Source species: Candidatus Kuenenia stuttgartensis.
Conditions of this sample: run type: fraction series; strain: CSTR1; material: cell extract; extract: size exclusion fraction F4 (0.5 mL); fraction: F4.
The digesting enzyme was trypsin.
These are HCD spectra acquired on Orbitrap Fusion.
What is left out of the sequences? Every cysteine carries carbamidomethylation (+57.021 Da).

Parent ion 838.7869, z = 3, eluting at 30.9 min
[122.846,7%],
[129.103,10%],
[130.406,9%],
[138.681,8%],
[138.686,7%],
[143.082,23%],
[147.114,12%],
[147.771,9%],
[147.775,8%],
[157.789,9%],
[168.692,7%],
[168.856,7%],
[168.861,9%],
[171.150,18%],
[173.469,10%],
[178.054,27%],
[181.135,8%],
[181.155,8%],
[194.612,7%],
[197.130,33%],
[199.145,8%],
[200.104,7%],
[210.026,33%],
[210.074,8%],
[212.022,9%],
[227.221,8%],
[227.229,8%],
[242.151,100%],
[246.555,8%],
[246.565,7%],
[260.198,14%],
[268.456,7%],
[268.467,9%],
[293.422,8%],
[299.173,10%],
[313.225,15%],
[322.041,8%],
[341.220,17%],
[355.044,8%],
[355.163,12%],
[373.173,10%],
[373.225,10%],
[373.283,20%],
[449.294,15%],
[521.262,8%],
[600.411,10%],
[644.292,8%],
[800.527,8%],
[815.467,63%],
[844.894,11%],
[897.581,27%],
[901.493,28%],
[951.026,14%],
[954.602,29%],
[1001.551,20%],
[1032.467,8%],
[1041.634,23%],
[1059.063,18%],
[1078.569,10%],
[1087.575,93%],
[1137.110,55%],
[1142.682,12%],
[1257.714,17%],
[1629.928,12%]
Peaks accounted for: {"y1": 147.114, "y2": 260.198, "y3": 373.283, "y5": 600.411, "y7": 800.527, "y8": 897.581, "y8++": 449.294, "y9": 954.602, "y10": 1041.634, "y11": 1142.682, "y12": 1257.714, "y15": 1629.928, "y15++": 815.467, "y17++": 901.493, "y18++": 951.026, "y19++": 1001.551, "y20++": 1059.063, "y21++": 1087.575, "y22++": 1137.110, "b2": 143.082, "b3": 242.151, "b4": 341.220, "y1-H2O": 129.103, "y21-H2O++": 1078.569, "a4": 313.225, "internal-VV-CO": 171.150, "internal-VV": 199.145, "internal-VGDT": 373.173, "internal-PFK": 373.225}
Peptide candidates:
1. AAVVGDTVGDPFKDTSGPSLNILLK	99%
Monoisotopic mass: 2513.3377 Da
Mass error: +0.5 ppm
Matched intensity: 66%
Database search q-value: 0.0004
Protein's organism: Kuenenia stuttgartiensis
Residues whose order the peaks leave open: G9-D10, P11-K13, S19-L20, N21-I22